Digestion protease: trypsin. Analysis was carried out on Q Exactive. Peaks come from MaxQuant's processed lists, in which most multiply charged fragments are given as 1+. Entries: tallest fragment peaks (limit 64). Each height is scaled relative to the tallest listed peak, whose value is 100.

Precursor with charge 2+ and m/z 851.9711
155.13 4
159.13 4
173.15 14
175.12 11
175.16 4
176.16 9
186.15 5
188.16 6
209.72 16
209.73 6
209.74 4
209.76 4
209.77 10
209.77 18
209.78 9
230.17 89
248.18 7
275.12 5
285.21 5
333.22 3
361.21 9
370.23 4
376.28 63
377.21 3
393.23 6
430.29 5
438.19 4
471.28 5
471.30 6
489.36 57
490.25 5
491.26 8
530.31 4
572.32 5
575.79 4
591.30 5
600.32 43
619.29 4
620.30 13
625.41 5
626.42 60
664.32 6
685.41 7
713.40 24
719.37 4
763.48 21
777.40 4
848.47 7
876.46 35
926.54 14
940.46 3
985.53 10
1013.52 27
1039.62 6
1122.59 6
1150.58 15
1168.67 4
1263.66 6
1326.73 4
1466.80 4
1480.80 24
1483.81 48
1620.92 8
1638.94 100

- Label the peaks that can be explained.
  376.28,y_1 +K(tmt)
489.36,y_2 +L
626.42,y_3 +H
763.48,y_4 +H
926.54,y_5 +Y
1039.62,y_6 +I
1168.67,y_7 +E
1326.73,y_9 +GT
377.21,b_1 +(tmt)-M(ox)
664.32,b_4 +GTE
777.40,b_5 +I
940.46,b_6 +Y
370.23,b_2-CH4SO
471.28,b_3-CH4SO
600.32,b_4-CH4SO
713.40,b_5-CH4SO
876.46,b_6-CH4SO
1013.52,b_7-CH4SO
1150.58,b_8-CH4SO
1263.66,b_9-CH4SO
438.19,int(YHH)
230.17,intact tag

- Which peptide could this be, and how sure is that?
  {"(tmt)-M(ox)GTEIYHHLK(tmt)": "99%"}

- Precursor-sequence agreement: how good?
  Using the theoretical m/z of 851.9712, one obtains an error of -0.1 ppm.

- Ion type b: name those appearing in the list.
  b1, b4, b5 and b6.

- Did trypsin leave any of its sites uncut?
  Missed cleavages: none.